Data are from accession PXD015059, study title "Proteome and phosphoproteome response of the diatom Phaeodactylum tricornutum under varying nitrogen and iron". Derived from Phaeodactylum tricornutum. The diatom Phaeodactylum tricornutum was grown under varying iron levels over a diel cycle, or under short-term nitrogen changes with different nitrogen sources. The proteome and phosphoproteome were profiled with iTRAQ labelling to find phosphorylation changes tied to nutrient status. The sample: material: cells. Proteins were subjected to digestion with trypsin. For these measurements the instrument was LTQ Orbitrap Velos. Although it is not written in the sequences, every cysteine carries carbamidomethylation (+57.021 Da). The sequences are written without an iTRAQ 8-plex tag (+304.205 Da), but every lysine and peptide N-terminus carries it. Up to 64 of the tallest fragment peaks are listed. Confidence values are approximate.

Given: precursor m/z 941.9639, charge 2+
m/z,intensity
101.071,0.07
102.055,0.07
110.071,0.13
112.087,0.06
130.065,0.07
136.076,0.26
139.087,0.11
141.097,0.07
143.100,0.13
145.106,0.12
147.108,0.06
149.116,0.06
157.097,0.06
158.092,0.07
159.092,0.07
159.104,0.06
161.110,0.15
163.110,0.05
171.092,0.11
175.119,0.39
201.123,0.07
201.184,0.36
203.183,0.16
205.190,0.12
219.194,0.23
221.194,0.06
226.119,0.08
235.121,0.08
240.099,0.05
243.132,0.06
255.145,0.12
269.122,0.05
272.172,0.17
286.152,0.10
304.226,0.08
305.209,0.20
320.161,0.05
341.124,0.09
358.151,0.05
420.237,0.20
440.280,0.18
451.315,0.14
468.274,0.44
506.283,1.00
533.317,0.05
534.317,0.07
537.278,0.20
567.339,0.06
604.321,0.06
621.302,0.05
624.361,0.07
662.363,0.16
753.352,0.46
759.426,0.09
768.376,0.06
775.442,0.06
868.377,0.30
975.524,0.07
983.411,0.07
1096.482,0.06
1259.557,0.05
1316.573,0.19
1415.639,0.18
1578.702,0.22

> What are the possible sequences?
#1 YVGYLDDSESFQR (99%)

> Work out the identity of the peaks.
y6 at 753.352 | b1 at 468.274 | y1 at 175.119 | y7 at 868.377 | imm(Y) at 136.076 | y4 at 537.278 | y11 at 1316.573 | a1 at 440.280 | y12 at 1415.639 | y2-NH3 at 286.152 | b3 at 624.361 | y8 at 983.411 | y1-NH3 at 158.092 | imm(E) at 102.055 | imm(Q) at 101.071 | imm(R-NH3) at 112.087 | y9 at 1096.482 | b2 at 567.339 | internal-VGY at 320.161 | y10 at 1259.557

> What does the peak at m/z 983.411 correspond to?
m/z 983.411 = y8; the last 8 residues (DDSESFQR), charge 1+.

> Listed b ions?
b1, b2 and b3.